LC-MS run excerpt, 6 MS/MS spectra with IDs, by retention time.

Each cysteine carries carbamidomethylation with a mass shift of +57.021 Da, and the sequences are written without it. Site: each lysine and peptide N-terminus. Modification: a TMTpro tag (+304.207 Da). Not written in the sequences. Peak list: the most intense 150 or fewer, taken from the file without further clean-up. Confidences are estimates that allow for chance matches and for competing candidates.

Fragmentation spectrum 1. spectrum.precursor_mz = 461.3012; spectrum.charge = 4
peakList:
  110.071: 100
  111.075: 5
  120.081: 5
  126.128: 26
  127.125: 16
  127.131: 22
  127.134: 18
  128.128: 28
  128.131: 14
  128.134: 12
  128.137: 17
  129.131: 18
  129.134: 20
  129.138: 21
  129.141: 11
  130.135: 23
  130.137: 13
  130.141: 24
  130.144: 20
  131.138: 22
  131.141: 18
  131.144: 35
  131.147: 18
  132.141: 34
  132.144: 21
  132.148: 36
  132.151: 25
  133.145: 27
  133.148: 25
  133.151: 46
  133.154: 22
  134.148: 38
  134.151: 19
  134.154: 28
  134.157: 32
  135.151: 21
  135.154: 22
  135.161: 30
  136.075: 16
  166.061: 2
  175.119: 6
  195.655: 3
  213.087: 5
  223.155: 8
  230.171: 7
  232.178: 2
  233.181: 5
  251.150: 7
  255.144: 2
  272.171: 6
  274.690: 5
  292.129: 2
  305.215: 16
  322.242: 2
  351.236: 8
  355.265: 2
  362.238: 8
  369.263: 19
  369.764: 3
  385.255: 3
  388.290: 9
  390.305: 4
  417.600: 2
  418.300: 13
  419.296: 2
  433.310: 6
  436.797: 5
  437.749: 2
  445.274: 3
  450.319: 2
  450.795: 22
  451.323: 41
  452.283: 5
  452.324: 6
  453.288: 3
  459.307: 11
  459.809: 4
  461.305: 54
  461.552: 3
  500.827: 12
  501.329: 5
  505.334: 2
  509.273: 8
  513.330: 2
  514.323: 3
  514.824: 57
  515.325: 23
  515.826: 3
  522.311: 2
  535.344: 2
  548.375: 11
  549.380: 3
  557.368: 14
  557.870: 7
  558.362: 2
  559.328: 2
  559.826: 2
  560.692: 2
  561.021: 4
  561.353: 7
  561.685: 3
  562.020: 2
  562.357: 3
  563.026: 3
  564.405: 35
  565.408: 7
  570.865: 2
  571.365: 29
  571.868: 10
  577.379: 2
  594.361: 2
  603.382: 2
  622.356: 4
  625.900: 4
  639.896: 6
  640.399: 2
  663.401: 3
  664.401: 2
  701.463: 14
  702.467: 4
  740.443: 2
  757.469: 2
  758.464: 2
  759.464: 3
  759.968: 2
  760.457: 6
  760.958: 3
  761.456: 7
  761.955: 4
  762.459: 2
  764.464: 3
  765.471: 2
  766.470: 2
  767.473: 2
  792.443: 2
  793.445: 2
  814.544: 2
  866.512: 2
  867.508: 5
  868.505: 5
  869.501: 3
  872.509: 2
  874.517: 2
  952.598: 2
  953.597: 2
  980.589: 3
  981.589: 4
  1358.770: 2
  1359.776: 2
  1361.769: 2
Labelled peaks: 451.323 y1, 564.405 y2, 701.463 y3, 351.236 y3++, 814.544 y4, 369.263 b1++, 450.795 b2++, 514.824 b3++, 571.365 b4++, 639.896 b5++, 433.310 y1-H2O, 223.155 int(IH-CO), 251.150 int(IH), 292.129 int(YQ), 110.071 imm(H), 136.075 imm(Y), 305.215 cleaved tag, 126.128 reporter, 127.125 reporter, 127.131 reporter, 127.134 reporter, 128.128 reporter, 128.131 reporter, 128.134 reporter, 128.137 reporter, 129.131 reporter, 129.134 reporter, 129.138 reporter, 129.141 reporter, 130.135 reporter, 130.137 reporter, 130.141 reporter, 130.144 reporter, 131.138 reporter, 131.141 reporter, 131.144 reporter, 131.147 reporter, 132.141 reporter, 132.144 reporter, 132.148 reporter, 132.151 reporter, 133.145 reporter, 133.148 reporter, 133.151 reporter, 133.154 reporter, 134.148 reporter, 134.151 reporter, 134.154 reporter, 134.157 reporter, 135.151 reporter, 135.154 reporter, 135.161 reporter, 111.075 imm(H) M+1, 369.764 b1++ M+1, 452.324 y1 M+1, 515.325 b3++ M+1, 515.826 b3++ M+2, 565.408 y2 M+1, 571.868 b4++ M+1, 640.399 b5++ M+1, 702.467 y3 M+1
Sequences that fit: {"KYQIHLK": "99%"}
Mods: only the fixed ones
Explained intensity: 77%

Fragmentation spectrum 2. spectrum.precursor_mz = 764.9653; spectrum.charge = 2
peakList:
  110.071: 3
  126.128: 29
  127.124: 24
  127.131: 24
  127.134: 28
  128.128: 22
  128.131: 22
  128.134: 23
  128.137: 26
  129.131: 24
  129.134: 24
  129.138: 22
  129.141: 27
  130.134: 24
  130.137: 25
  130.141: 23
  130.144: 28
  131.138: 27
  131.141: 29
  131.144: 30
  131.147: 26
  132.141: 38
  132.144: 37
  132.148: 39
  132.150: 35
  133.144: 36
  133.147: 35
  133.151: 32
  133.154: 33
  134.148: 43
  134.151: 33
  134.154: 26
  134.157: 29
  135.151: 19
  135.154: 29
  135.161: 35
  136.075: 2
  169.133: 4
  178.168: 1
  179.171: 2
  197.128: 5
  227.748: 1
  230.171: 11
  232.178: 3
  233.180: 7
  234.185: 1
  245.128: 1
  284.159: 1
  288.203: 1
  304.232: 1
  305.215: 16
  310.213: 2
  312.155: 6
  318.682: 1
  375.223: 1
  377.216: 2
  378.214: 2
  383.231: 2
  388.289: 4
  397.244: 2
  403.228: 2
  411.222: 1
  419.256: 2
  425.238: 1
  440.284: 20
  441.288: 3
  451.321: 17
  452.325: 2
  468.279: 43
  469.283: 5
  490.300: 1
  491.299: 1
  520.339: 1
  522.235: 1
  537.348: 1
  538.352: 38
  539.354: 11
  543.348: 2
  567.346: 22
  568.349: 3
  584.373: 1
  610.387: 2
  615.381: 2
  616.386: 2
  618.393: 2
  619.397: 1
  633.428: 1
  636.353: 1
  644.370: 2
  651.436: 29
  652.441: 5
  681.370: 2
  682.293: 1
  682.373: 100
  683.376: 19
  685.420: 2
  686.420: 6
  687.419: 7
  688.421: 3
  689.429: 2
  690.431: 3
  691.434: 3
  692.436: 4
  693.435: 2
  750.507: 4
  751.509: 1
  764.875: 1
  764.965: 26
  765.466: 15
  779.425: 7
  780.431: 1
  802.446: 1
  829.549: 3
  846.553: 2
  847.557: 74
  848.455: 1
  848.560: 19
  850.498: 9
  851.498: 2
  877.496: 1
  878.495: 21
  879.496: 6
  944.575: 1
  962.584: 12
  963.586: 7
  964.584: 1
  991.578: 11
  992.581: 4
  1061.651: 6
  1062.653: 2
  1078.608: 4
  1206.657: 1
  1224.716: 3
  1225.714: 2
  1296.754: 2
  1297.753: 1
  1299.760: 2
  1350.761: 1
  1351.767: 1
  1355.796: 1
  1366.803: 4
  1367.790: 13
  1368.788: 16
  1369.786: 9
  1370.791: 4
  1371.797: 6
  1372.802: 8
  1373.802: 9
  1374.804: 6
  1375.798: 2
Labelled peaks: 451.321 y1, 538.352 y2, 651.436 y3, 750.507 y4, 847.557 y5, 962.584 y6, 1061.651 y7, 468.279 b1, 567.346 b2, 682.373 b3, 779.425 b4, 878.495 b5, 991.578 b6, 1078.608 b7, 520.339 y2-H2O, 633.428 y3-H2O, 829.549 y5-H2O, 944.575 y6-H2O, 440.284 a1, 850.498 a5, 963.586 a6, 764.965 precursor++, 169.133 int(PV-CO), 197.128 int(PV), 310.213 int(PVI), 312.155 int(VDP), 397.244 int(PVIS), 411.222 int(VDPV), 425.238 int(DPVI), 136.075 imm(Y), 305.215 cleaved tag, 126.128 reporter, 127.124 reporter, 127.131 reporter, 127.134 reporter, 128.128 reporter, 128.131 reporter, 128.134 reporter, 128.137 reporter, 129.131 reporter, 129.134 reporter, 129.138 reporter, 129.141 reporter, 130.134 reporter, 130.137 reporter, 130.141 reporter, 130.144 reporter, 131.138 reporter, 131.141 reporter, 131.144 reporter, 131.147 reporter, 132.141 reporter, 132.144 reporter, 132.148 reporter, 132.150 reporter, 133.144 reporter, 133.147 reporter, 133.151 reporter, 133.154 reporter, 134.148 reporter, 134.151 reporter, 134.154 reporter, 134.157 reporter, 135.151 reporter, 135.154 reporter, 135.161 reporter, 441.288 a1 M+1, 452.325 y1 M+1, 469.283 b1 M+1, 539.354 y2 M+1, 568.349 b2 M+1, 652.441 y3 M+1, 683.376 b3 M+1, 751.509 y4 M+1, 765.466 precursor++ M+1, 780.431 b4 M+1, 848.560 y5 M+1, 851.498 a5 M+1, 879.496 b5 M+1, 964.584 a6 M+1, 992.581 b6 M+1, 1062.653 y7 M+1
Sequences that fit: {"YVDPVISK": "99%"}
Mods: only the fixed ones
Explained intensity: 89%

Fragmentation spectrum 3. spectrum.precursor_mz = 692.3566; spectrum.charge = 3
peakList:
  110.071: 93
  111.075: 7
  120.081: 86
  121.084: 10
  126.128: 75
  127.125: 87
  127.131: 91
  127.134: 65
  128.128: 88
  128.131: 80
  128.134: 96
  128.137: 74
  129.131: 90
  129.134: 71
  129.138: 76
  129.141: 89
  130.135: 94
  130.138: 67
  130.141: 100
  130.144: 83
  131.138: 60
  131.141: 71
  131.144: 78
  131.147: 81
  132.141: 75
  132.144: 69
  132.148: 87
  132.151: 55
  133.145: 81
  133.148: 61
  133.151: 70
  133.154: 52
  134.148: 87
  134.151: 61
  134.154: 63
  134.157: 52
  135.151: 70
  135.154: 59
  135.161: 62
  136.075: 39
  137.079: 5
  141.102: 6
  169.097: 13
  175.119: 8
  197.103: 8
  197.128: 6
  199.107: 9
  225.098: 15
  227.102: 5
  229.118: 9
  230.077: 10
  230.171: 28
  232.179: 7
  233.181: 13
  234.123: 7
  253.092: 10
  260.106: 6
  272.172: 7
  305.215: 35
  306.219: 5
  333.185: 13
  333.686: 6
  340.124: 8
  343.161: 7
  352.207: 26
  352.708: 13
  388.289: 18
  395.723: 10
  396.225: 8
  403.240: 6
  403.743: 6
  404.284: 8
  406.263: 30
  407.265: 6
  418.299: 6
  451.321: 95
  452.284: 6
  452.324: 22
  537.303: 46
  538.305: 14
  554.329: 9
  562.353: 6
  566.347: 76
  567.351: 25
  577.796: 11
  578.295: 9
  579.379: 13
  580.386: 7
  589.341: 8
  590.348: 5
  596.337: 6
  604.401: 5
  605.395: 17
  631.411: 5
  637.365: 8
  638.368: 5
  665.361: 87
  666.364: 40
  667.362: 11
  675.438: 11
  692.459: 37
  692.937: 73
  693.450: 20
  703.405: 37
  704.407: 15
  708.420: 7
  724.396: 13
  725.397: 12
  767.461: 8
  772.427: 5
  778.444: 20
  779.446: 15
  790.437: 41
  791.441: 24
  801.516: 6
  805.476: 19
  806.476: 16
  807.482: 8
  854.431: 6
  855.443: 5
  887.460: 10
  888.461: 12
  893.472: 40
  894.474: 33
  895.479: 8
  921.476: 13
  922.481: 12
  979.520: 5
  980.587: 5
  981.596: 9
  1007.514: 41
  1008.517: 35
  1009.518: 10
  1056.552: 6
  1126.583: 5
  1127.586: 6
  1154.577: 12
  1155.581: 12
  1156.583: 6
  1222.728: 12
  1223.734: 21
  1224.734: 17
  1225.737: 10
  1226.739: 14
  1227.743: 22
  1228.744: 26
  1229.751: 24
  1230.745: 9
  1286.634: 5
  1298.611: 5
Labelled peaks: 451.321 y1, 566.347 y2, 703.405 y3, 352.207 y3++, 790.437 y4, 395.723 y4++, 921.476 y5, 406.263 b1, 537.303 b2, 665.361 b3, 778.444 b4, 893.472 b5, 1007.514 b6, 1154.577 b7, 772.427 y4-H2O, 637.365 a3, 979.520 a6, 1126.583 a7, 197.103 int(SH-CO), 225.098 int(SH), 229.118 int(ID), 230.077 int(DN), 253.092 int(HD), 260.106 int(MQ), 340.124 int(SHD), 343.161 int(IDN), 110.071 imm(H), 120.081 imm(F), 305.215 cleaved tag, 126.128 reporter, 127.125 reporter, 127.131 reporter, 127.134 reporter, 128.128 reporter, 128.131 reporter, 128.134 reporter, 128.137 reporter, 129.131 reporter, 129.134 reporter, 129.138 reporter, 129.141 reporter, 130.135 reporter, 130.138 reporter, 130.141 reporter, 130.144 reporter, 131.138 reporter, 131.141 reporter, 131.144 reporter, 131.147 reporter, 132.141 reporter, 132.144 reporter, 132.148 reporter, 132.151 reporter, 133.145 reporter, 133.148 reporter, 133.151 reporter, 133.154 reporter, 134.148 reporter, 134.151 reporter, 134.154 reporter, 134.157 reporter, 135.151 reporter, 135.154 reporter, 135.161 reporter, 111.075 imm(H) M+1, 121.084 imm(F) M+1, 306.219 cleaved tag M+1, 352.708 y3++ M+1, 396.225 y4++ M+1, 407.265 b1 M+1, 452.324 y1 M+1, 538.305 b2 M+1, 567.351 y2 M+1, 638.368 a3 M+1, 666.364 b3 M+1, 667.362 b3 M+2, 704.407 y3 M+1, 779.446 b4 M+1, 791.441 y4 M+1, 894.474 b5 M+1, 895.479 b5 M+2, 922.481 y5 M+1, 1008.517 b6 M+1, 1009.518 b6 M+2, 1127.586 a7 M+1, 1155.581 b7 M+1, 1156.583 b7 M+2
Sequences that fit: {"TMQIDNFMSHDK": "99%"}
Mods: only the fixed ones
Explained intensity: 83%

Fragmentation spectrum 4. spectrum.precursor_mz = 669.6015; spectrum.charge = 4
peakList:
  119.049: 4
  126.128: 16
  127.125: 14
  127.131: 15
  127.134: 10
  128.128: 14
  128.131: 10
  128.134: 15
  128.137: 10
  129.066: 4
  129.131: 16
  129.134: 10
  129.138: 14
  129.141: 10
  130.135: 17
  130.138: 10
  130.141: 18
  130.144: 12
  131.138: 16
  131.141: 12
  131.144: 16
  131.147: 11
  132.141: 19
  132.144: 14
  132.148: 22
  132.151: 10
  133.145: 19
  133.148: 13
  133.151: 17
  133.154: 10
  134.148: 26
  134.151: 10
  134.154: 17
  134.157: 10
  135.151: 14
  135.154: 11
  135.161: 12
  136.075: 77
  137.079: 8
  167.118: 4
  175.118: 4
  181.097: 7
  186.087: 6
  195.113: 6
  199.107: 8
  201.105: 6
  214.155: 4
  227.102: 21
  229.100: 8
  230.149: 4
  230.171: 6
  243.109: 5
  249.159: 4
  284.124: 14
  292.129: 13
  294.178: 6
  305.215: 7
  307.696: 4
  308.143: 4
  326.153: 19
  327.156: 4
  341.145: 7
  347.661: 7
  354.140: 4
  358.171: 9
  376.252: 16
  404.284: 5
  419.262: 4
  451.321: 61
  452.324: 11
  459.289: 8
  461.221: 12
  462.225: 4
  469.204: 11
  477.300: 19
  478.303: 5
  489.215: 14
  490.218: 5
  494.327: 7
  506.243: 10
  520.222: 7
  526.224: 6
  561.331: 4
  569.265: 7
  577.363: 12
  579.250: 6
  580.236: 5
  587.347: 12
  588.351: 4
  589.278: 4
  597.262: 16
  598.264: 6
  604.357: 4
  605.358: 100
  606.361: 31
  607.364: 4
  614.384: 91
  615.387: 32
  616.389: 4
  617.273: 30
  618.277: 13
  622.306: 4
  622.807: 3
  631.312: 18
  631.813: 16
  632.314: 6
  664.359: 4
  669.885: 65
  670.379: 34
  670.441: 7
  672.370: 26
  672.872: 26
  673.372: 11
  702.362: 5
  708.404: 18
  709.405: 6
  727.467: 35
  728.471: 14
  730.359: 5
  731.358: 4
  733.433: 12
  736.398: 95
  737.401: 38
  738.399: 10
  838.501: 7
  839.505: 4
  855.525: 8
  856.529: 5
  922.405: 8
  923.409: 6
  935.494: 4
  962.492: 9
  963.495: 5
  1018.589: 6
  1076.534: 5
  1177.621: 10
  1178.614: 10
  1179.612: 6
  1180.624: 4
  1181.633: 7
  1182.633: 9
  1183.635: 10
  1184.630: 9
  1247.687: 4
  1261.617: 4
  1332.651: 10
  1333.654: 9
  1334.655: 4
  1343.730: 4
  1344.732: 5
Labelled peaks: 451.321 y1, 614.384 y2, 307.696 y2++, 727.467 y3, 855.525 y4, 1018.589 y5, 1343.730 y8, 672.370 y8++, 376.252 b1, 477.300 b2, 605.358 b3, 736.398 b4, 962.492 b6, 1076.534 b8, 1261.617 b10, 1332.651 b11, 838.501 y4-NH3, 459.289 b2-H2O, 587.347 b3-H2O, 577.363 a3, 708.404 a4, 129.066 int(GA), 167.118 int(PP-CO), 186.087 int(GQ), 195.113 int(PP), 199.107 int(PE-CO), 201.105 int(MP-CO), 227.102 int(PE), 229.100 int(MP), 243.109 int(GGQ), 284.124 int(PEG), 292.129 int(YQ), 326.153 int(PPM), 341.145 int(PEGG), 469.204 int(PEGGQ), 489.215 int(PPMY), 520.222 int(PMYQ), 526.224 int(PEGGQG), 617.273 int(PPMYQ), 730.359 int(PPMYQL), 136.075 imm(Y), 305.215 cleaved tag, 126.128 reporter, 127.125 reporter, 127.131 reporter, 127.134 reporter, 128.128 reporter, 128.131 reporter, 128.134 reporter, 128.137 reporter, 129.131 reporter, 129.134 reporter, 129.138 reporter, 129.141 reporter, 130.135 reporter, 130.138 reporter, 130.141 reporter, 130.144 reporter, 131.138 reporter, 131.141 reporter, 131.144 reporter, 131.147 reporter, 132.141 reporter, 132.144 reporter, 132.148 reporter, 132.151 reporter, 133.145 reporter, 133.148 reporter, 133.151 reporter, 133.154 reporter, 134.148 reporter, 134.151 reporter, 134.154 reporter, 134.157 reporter, 135.151 reporter, 135.154 reporter, 135.161 reporter, 137.079 imm(Y) M+1, 327.156 int(PPM) M+1, 452.324 y1 M+1, 478.303 b2 M+1, 490.218 int(PPMY) M+1, 588.351 b3-H2O M+1, 606.361 b3 M+1, 607.364 b3 M+2, 615.387 y2 M+1, 616.389 y2 M+2, 618.277 int(PPMYQ) M+1, 672.872 y8++ M+1, 673.372 y8++ M+2, 709.405 a4 M+1, 728.471 y3 M+1, 731.358 int(PPMYQL) M+1, 737.401 b4 M+1, 738.399 b4 M+2, 839.505 y4-NH3 M+1, 856.529 y4 M+1, 963.495 b6 M+1, 1333.654 b11 M+1, 1334.655 b11 M+2, 1344.732 y8 M+1
Sequences that fit: {"ATQMPEGGQGAPPMYQLYK": "99%"}
Mods: only the fixed ones
Explained intensity: 79%

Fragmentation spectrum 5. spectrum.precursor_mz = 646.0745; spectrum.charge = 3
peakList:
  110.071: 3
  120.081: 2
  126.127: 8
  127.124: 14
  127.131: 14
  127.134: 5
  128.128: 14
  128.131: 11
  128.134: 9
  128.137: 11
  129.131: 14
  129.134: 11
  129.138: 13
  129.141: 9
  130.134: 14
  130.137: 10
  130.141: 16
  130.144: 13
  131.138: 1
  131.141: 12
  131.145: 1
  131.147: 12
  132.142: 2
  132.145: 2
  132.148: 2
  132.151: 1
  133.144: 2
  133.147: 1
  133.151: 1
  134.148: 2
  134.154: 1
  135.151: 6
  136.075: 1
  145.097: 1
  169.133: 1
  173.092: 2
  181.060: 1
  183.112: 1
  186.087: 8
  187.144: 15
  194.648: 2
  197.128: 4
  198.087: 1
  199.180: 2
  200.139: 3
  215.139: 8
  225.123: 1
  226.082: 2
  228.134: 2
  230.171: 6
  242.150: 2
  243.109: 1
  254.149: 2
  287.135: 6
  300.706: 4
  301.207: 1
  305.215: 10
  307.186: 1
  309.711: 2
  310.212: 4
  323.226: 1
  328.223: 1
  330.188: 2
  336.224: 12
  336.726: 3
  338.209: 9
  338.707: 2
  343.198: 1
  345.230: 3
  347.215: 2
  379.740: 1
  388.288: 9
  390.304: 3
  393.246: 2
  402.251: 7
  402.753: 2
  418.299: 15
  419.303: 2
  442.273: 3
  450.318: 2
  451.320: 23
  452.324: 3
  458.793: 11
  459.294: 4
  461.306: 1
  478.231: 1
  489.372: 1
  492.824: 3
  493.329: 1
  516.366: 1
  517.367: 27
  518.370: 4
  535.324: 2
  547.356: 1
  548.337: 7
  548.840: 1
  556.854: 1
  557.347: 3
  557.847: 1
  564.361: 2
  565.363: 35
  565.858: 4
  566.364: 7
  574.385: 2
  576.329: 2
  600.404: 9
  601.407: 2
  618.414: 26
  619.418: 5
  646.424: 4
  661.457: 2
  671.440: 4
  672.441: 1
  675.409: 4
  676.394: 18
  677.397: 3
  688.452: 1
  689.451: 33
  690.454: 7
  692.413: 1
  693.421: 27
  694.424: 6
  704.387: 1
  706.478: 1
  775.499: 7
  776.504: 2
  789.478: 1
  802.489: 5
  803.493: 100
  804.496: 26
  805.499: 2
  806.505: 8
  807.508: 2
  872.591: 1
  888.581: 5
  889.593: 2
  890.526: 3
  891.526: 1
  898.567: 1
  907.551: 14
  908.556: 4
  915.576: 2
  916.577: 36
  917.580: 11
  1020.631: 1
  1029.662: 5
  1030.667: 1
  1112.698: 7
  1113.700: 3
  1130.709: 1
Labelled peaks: 451.320 y1, 565.363 y2, 693.421 y3, 347.215 y3++, 806.505 y4, 907.551 y5, 1020.631 y6, 418.299 b1, 517.367 b2, 618.414 b3, 689.451 b4, 803.493 b5, 916.577 b6, 1029.662 b7, 1130.709 b8, 547.356 y2-H2O, 548.337 y2-NH3, 675.409 y3-H2O, 676.394 y3-NH3, 789.478 y4-NH3, 890.526 y5-NH3, 600.404 b3-H2O, 671.440 b4-H2O, 898.567 b6-H2O, 1112.698 b8-H2O, 390.304 a1, 489.372 a2, 661.457 a4, 775.499 a5, 888.581 a6, 145.097 int(TA-CO), 173.092 int(TA), 186.087 int(AN), 187.144 int(IT-CO), 197.128 int(IT-H2O), 200.139 int(NL-CO), 215.139 int(IT), 228.134 int(NL), 242.150 int(IQ), 243.109 int(QN), 287.135 int(TAN), 310.212 int(LIT-H2O), 328.223 int(LIT), 343.198 int(TIQ), 305.215 cleaved tag, 126.127 reporter, 127.124 reporter, 127.131 reporter, 127.134 reporter, 128.128 reporter, 128.131 reporter, 128.134 reporter, 128.137 reporter, 129.131 reporter, 129.134 reporter, 129.138 reporter, 129.141 reporter, 130.134 reporter, 130.137 reporter, 130.141 reporter, 130.144 reporter, 131.138 reporter, 131.141 reporter, 131.145 reporter, 131.147 reporter, 132.142 reporter, 132.145 reporter, 132.148 reporter, 132.151 reporter, 133.144 reporter, 133.147 reporter, 133.151 reporter, 134.148 reporter, 134.154 reporter, 135.151 reporter, 419.303 b1 M+1, 452.324 y1 M+1, 518.370 b2 M+1, 566.364 y2 M+1, 601.407 b3-H2O M+1, 619.418 b3 M+1, 672.441 b4-H2O M+1, 677.397 y3-NH3 M+1, 690.454 b4 M+1, 694.424 y3 M+1, 776.504 a5 M+1, 804.496 b5 M+1, 805.499 b5 M+2, 807.508 y4 M+1, 889.593 a6 M+1, 891.526 y5-NH3 M+1, 908.556 y5 M+1, 917.580 b6 M+1, 1030.667 b7 M+1, 1113.700 b8-H2O M+1
Sequences that fit: {"LVTANLITIQNK": "99%"}
Mods: only the fixed ones
Explained intensity: 85%

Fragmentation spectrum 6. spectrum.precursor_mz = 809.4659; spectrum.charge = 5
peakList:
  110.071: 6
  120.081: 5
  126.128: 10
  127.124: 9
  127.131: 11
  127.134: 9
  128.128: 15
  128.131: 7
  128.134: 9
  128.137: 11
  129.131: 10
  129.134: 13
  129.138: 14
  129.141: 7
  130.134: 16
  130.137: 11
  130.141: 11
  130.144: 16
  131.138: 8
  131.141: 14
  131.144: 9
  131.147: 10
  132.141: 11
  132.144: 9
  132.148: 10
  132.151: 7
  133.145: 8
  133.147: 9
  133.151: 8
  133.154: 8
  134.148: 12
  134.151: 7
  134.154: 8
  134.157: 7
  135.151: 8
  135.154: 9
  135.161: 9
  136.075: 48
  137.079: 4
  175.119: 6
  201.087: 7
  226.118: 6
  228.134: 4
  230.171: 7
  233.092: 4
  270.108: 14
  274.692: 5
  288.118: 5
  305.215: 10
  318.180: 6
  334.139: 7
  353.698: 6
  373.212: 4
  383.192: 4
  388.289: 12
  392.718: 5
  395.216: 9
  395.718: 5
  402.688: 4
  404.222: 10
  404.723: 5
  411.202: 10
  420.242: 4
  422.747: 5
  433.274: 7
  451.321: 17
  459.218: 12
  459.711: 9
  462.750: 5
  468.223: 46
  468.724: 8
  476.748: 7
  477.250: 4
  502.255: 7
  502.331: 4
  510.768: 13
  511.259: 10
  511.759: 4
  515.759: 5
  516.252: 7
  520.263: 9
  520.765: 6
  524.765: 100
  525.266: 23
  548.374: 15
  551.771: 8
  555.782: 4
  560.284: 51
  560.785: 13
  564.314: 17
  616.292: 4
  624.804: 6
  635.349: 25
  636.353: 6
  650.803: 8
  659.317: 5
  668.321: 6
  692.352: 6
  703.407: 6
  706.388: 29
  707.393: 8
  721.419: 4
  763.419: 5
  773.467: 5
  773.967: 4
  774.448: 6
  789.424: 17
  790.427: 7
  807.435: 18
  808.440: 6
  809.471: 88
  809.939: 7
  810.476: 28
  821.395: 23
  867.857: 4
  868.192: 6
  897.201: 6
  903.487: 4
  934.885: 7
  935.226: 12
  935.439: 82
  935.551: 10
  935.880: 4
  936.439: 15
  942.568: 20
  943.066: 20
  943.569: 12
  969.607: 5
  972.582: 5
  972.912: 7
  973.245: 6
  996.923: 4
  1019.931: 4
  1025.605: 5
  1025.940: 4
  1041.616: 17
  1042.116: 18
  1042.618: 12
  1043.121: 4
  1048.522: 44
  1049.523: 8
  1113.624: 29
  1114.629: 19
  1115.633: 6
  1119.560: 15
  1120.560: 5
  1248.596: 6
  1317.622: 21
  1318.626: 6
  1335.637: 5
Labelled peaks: 175.119 y1, 774.448 y7, 903.487 y8, 1113.624 y10, 773.467 y11++, 942.568 y14++, 1041.616 y16++, 867.857 y18+++, 934.885 y20+++, 972.582 y21+++, 433.274 b2, 564.314 b3, 635.349 b4, 706.388 b5, 807.435 b6, 789.424 b6-H2O, 721.419 int(NSSK), 969.607 int(PTPQLK), 136.075 imm(Y), 305.215 cleaved tag, 126.128 reporter, 127.124 reporter, 127.131 reporter, 127.134 reporter, 128.128 reporter, 128.131 reporter, 128.134 reporter, 128.137 reporter, 129.131 reporter, 129.134 reporter, 129.138 reporter, 129.141 reporter, 130.134 reporter, 130.137 reporter, 130.141 reporter, 130.144 reporter, 131.138 reporter, 131.141 reporter, 131.144 reporter, 131.147 reporter, 132.141 reporter, 132.144 reporter, 132.148 reporter, 132.151 reporter, 133.145 reporter, 133.147 reporter, 133.151 reporter, 133.154 reporter, 134.148 reporter, 134.151 reporter, 134.154 reporter, 134.157 reporter, 135.151 reporter, 135.154 reporter, 135.161 reporter, 137.079 imm(Y) M+1, 636.353 b4 M+1, 707.393 b5 M+1, 773.967 y11++ M+1, 790.427 b6-H2O M+1, 808.440 b6 M+1, 868.192 y18+++ M+1, 935.226 y20+++ M+1, 943.066 y14++ M+1, 943.569 y14++ M+2, 972.912 y21+++ M+1, 973.245 y21+++ M+2, 1042.116 y16++ M+1, 1042.618 y16++ M+2, 1043.121 y16++ M+3, 1114.629 y10 M+1, 1115.633 y10 M+2
Sequences that fit: {"GAMAATYSALNSSKPTPQLKPIESSILAQR": "99%"}
Mods: only the fixed ones
Explained intensity: 45%

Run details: Organism(s): Homo sapiens. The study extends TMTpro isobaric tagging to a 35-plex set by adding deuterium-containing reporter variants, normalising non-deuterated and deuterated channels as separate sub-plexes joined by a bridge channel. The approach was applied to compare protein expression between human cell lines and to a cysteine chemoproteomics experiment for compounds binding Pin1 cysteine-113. Sample conditions: material: cells. Digestion enzyme: trypsin. Precursors were fragmented using HCD.